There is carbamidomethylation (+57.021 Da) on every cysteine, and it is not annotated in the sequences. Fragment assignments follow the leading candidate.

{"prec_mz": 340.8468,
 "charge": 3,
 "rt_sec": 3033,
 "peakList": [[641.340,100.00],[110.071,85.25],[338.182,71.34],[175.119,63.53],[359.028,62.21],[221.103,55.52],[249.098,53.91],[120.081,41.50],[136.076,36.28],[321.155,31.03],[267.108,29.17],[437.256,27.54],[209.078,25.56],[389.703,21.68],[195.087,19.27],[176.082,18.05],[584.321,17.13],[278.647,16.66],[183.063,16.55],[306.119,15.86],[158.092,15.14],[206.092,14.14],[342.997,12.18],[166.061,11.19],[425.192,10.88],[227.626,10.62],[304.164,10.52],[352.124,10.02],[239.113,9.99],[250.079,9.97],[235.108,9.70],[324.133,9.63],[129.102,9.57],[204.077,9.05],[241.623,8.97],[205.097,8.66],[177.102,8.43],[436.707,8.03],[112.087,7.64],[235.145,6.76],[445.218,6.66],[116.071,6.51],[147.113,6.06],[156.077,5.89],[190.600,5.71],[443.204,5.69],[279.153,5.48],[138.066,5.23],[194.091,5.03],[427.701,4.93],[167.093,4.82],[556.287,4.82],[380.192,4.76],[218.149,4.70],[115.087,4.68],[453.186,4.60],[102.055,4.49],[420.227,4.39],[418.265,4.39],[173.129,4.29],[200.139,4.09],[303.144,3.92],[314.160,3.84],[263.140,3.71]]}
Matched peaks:
| m/z | ion |
|---|---|
| 175.12 | y1 +R |
| 338.18 | y2 +Y |
| 584.32 | y4 +FV |
| 641.34 | y5 +G |
| 389.70 | y6++ +H |
| 380.19 | b3 +LEH |
| 190.60 | b3++ |
| 158.09 | y1-NH3 |
| 321.16 | y2-NH3 |
| 420.23 | y3-NH3 |
| 445.22 | y7-H2O++ |
| 167.09 | int. HG-CO |
| 177.10 | int. GF-CO |
| 195.09 | int. HG |
| 205.10 | int. GF |
| 235.15 | int. VY-CO |
| 239.11 | int. EH-CO |
| 249.10 | int. EH-H2O |
| 263.14 | int. VY |
| 267.11 | int. EH |
| 304.16 | int. GFV |
| 102.06 | E immonium |
| 110.07 | H immonium |
| 112.09 | R-NH3 immonium |
| 120.08 | F immonium |
| 136.08 | Y immonium |
Possible peptides:
* LEHGFVYR (secure, 99%)
Mass error: -0.3 ppm; Bond coverage: 5 of 7; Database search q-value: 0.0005; Observed mass: 1019.519 Da; Order not shown by the fragments: L1-E2, F5-V6

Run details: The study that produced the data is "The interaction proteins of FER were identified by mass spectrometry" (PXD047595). Sample source (organism): Arabidopsis thaliana. Digestion protease: trypsin. Run on Q Exactive Plus, fragmented with HCD.